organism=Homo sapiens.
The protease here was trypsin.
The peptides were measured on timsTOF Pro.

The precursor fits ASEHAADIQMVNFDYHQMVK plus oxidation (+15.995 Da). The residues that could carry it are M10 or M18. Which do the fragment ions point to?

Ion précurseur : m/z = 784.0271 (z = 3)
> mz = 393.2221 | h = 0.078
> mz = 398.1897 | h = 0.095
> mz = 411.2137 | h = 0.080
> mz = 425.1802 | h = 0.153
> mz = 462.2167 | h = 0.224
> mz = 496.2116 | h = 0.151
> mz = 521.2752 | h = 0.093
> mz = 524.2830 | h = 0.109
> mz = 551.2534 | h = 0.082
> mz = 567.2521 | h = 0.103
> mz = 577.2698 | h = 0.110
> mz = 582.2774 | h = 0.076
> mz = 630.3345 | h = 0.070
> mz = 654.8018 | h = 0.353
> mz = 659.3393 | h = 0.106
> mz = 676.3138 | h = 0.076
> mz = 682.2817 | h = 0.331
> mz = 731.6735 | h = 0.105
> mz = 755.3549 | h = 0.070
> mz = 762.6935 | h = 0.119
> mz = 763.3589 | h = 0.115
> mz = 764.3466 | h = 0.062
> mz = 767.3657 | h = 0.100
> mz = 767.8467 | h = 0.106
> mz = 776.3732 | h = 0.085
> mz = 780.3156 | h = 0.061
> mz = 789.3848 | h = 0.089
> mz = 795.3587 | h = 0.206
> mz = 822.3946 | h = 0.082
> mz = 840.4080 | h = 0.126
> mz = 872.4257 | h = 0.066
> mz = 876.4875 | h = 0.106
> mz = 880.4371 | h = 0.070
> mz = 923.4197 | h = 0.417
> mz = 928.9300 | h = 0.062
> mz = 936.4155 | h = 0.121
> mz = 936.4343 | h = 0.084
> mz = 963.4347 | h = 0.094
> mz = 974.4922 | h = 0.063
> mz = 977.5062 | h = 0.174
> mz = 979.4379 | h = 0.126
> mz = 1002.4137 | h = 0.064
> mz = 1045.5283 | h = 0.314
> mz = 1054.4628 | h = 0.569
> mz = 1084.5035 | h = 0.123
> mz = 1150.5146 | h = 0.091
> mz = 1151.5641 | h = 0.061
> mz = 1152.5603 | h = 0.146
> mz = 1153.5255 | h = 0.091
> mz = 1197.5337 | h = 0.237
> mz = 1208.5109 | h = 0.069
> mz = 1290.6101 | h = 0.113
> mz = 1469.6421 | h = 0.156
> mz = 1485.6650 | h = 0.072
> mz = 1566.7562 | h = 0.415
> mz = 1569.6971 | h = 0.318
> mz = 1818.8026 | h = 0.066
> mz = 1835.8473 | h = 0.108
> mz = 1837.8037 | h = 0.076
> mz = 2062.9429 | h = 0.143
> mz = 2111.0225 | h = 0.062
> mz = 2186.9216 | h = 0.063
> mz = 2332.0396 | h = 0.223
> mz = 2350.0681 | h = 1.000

The modification is assigned to M18: ASEHAADIQMVNFDYHQM(+15.99)VK. With the modification on M18 there is a fit to b17++ at 979.4379, b10 at 1054.4628 and y9 at 1197.5337; with it on M10 there is not.

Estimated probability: 99%
Fragment ions: y3 (393.2221) | y4 (521.2752) | y7 (936.4155) | y9 (1197.5337) | y16++ (963.4347) | y17 (2062.9429) | b4 (425.1802) | b5 (496.2116) | b6 (567.2521) | b7 (682.2817) | b8 (795.3587) | b8++ (398.1897) | b9 (923.4197) | b9++ (462.2167) | b10 (1054.4628) | b11 (1153.5255) | b11++ (577.2698) | b17++ (979.4379) | y7-CH4SO (872.4257) | y15-NH3 (1837.8037) | b19-NH3 (2186.9216) | a8 (767.3657) | precursor-CH4SO+++ (762.6935) | precursor (2350.0681)